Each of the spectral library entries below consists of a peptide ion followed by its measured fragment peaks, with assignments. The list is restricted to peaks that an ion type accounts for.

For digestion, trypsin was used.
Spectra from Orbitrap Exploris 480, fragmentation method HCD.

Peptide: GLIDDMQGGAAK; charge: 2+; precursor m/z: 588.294
104.053 21 imm. M
129.103 18 y1-H2O
130.087 6 y1-NH3
143.119 51 a2
147.113 10 y1
171.114 23 b2
186.090 3 int. QG
201.124 9 y2-NH3
218.152 5 y2
229.118 9 int. ID
284.198 4 b3
344.147 6 int. IDD
403.232 22 y5
503.240 6 y10++
514.266 10 y6-NH3
531.293 9 y6
662.334 29 y7
777.361 38 y8
874.372 4 y9-H2O
875.368 5 y9-NH3
892.388 100 y9
1005.471 30 y10
Confidence: 99%